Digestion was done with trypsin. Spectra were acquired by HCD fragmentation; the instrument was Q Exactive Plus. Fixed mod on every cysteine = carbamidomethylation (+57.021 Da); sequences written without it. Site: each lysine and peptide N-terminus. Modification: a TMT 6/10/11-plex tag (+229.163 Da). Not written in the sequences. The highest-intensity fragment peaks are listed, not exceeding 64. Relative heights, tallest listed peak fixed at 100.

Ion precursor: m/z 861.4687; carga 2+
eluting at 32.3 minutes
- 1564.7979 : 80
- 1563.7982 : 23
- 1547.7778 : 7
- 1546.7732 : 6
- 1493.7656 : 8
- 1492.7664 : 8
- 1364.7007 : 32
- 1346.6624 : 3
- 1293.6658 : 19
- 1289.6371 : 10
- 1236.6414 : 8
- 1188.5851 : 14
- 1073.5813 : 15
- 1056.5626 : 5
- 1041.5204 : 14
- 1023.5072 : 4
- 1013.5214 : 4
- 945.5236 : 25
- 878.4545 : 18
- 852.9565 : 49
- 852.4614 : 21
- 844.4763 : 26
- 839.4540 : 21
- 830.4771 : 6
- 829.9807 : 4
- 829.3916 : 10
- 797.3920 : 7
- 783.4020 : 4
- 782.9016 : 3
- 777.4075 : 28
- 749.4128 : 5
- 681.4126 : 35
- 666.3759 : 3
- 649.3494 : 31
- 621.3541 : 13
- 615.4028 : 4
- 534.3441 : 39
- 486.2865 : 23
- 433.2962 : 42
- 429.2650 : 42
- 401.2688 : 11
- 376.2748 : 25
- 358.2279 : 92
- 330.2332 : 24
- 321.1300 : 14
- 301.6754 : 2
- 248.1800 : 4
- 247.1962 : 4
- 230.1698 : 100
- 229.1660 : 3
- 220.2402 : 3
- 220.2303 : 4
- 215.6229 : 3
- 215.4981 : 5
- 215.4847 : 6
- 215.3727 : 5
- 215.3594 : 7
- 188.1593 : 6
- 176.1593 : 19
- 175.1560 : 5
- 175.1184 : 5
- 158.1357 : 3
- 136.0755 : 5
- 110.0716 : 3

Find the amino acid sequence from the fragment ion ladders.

For the precursor at m/z 861.4687 in charge state 2+, the neutral mass is 1720.923 Da.

y series read C-terminus first; origin at water plus a proton (19.018):
y1 376.2748: +357.2570 = K(+229.16)
y2 433.2962: +57.0214 = G
y3 534.3441: +101.0479 = T
y4 681.4126: +147.0685 = F
y5 844.4763: +163.0637 = Y
y6 945.5236: +101.0473 = T
y7 1073.5813: +128.0577 = Q
y8 1236.6414: +163.0601 = Y
y9 1293.6658: +57.0244 = G
y10 1364.7007: +71.0349 = A
From the final y ion to the whole peptide (MH+): 357.23 = Q with the terminal +229.16

Take a proton (1.007) as the start and read the b series from the N-terminus:
b1 358.2279: +357.2206 = Q with the terminal +229.16
b2 429.2650: +71.0371 = A
b3 486.2865: +57.0215 = G
b4 649.3494: +163.0629 = Y
b5 777.4075: +128.0581 = Q
b6 878.4545: +101.0470 = T
b7 1041.5204: +163.0659 = Y
b8 1188.5851: +147.0647 = F
b9 1289.6371: +101.0520 = T
b10 1346.6624: +57.0253 = G
Mass difference, last b ion to MH+ minus H2O: 357.26 = K(+229.16)

This spectrum was matched to QAGYQTYFTGK, which has a computed mass of 1720.919 Da.

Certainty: 0.99
Fragment ions: [(376.2748, "y1"), (433.2962, "y2"), (534.3441, "y3"), (681.4126, "y4"), (844.4763, "y5"), (945.5236, "y6"), (1073.5813, "y7"), (1236.6414, "y8"), (1293.6658, "y9"), (1364.7007, "y10"), (358.2279, "b1"), (429.2650, "b2"), (486.2865, "b3"), (649.3494, "b4"), (777.4075, "b5"), (878.4545, "b6"), (1041.5204, "b7"), (1188.5851, "b8"), (1289.6371, "b9"), (1346.6624, "b10"), (1056.5626, "y7-17"), (1023.5072, "b7-18"), (330.2332, "a1"), (401.2688, "a2"), (621.3541, "a4"), (749.4128, "a5"), (1013.5214, "a7"), (852.4614, "parent-18^2+"), (852.9565, "parent-17^2+"), (136.0755, "imm(Y)"), (230.1698, "cleaved tag")]